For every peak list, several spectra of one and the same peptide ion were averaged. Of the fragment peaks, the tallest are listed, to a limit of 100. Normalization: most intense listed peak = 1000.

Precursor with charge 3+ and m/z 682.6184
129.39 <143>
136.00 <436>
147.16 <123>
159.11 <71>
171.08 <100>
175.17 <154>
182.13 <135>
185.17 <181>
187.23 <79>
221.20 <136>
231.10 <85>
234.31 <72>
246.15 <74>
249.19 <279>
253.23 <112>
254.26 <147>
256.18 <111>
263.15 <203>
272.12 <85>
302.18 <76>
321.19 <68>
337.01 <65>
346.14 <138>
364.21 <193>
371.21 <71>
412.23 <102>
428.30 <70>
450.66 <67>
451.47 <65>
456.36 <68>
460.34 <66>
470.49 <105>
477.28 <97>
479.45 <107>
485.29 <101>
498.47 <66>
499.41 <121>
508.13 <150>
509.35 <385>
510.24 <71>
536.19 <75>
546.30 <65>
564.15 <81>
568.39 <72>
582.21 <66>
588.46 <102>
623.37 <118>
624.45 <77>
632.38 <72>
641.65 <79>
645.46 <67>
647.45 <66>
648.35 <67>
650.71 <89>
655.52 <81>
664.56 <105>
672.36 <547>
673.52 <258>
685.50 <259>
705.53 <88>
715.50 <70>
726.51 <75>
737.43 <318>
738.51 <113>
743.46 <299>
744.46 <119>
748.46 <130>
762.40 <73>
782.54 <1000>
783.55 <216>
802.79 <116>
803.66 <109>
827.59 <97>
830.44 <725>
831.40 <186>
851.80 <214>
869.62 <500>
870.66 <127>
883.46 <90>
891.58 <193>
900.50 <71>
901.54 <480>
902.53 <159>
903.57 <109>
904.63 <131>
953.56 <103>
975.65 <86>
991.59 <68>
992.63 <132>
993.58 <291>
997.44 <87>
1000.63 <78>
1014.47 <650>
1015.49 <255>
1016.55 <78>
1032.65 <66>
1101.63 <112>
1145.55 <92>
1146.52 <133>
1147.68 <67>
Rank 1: DHPSADNYGGMASAYGNYR (0.99)
Modified residues: none
Formula: C86H120N26O31S
Calculated monoisotopic mass: 2044.8334 Da
Bond coverage: 12 of 18
Residues whose order the peaks leave open: D1-H2, P3-D6, G16-Y18
Matched peaks: 175.17 -> y1 | 509.35 -> y4 | 672.36 -> y5 | 743.46 -> y6 | 830.44 -> y7 | 901.54 -> y8 | 1032.65 -> y9 | 1146.52 -> y11 | 655.52 -> y12++ | 253.23 -> b2 | 623.37 -> b6 | 737.43 -> b7 | 900.50 -> b8 | 479.45 -> b9++ | 1014.47 -> b10 | 1145.55 -> b11 | 321.19 -> y2-NH3 | 883.46 -> y8-H2O or b8-NH3 | 136.00 -> immonium Y | 510.24 -> y4 iso1 | 673.52 -> y5 iso1 | 738.51 -> b7 iso1 | 744.46 -> y6 iso1 | 831.40 -> y7 iso1 | 902.53 -> y8 iso1 | 1015.49 -> b10 iso1 | 1147.68 -> y11 iso1

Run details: Sample organism: Zea mays. Tandem mass spectra were obtained by HCD. Fragment tolerance: 0.5 m/z.